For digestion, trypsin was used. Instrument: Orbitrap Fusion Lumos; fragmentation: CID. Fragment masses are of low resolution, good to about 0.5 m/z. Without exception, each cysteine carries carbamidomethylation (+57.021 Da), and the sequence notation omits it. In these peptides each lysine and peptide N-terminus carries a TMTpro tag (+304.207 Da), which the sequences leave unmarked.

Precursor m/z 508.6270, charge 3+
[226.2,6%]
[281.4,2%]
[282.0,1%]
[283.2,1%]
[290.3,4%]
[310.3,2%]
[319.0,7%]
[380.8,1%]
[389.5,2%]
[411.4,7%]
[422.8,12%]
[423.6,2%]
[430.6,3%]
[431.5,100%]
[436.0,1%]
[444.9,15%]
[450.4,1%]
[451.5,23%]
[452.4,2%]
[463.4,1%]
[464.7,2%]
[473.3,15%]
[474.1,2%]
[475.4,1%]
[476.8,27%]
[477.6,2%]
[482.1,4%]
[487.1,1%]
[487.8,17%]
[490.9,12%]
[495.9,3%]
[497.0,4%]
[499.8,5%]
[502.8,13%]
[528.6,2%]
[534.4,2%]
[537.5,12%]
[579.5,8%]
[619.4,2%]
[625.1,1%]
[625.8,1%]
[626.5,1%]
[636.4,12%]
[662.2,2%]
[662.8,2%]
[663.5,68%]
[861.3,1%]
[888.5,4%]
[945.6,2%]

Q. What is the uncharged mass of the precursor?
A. The expression (m/z − 1.00728) × 3 evaluates to 1522.859 Da.

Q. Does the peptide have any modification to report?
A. No, there is none to report.

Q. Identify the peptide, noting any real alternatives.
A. GTAEPQGQK (0.99)

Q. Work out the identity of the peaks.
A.
| m/z | ion |
|---|---|
| 226.2 | y1++ |
| 290.3 | y2++ |
| 319.0 | y3++ |
| 431.5 | y5++ |
| 444.9 | b6++ |
| 451.5 | y1 |
| 452.4 | y1 isotope |
| 473.3 | b7++ |
| 495.9 | y6++ |
| 502.8 | precursor-H2O+++ |
| 537.5 | b8++ |
| 579.5 | y2 |
| 636.4 | y3 |
| 663.5 | b4 |
| 888.5 | b6 |
| 945.6 | b7 |

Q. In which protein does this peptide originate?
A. Phosphatidylserine lipase ABHD16A (ABHD16A, O95870), residues 272 to 280.

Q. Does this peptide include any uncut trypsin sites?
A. No missed sites.